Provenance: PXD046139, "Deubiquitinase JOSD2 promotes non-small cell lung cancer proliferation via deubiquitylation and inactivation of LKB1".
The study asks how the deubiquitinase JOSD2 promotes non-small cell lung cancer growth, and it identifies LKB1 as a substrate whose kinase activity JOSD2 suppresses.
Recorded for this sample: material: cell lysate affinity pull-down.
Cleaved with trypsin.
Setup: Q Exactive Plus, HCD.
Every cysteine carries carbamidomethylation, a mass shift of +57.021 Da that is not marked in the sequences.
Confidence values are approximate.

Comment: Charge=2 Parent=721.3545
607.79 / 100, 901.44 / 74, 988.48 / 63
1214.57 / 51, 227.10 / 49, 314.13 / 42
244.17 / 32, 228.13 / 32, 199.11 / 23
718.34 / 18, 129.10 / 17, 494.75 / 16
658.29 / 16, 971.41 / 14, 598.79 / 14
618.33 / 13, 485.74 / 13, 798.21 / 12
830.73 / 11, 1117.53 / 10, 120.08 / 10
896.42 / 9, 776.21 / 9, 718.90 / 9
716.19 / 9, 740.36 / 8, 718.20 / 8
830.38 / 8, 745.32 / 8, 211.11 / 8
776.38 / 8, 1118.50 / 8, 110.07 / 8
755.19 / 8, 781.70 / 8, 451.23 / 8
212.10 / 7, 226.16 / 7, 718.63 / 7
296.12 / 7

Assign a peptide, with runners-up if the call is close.
1. INPESPADTCIPK 0.99

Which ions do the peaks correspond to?
y2 244.17
y5 618.33
y8 901.44
y8++ 451.23
y9 988.48
y9++ 494.75
y10 1117.53
y11 1214.57
y11++ 607.79
b2 228.13
y1-H2O 129.10
y2-H2O 226.16
y9-H2O++ 485.74
y11-H2O++ 598.79
b2-NH3 211.11
internal PE-CO 199.11
internal NP 212.10
internal PE 227.10
internal PES-H2O 296.12
internal PES 314.13
internal PADTCI 658.29

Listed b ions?
b2.

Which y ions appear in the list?
y2, y5, y8, y9, y10 and y11.

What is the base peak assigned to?
The ion y11++ accounts for m/z 607.79: the last 11 residues (PESPADTCIPK), charge 2+.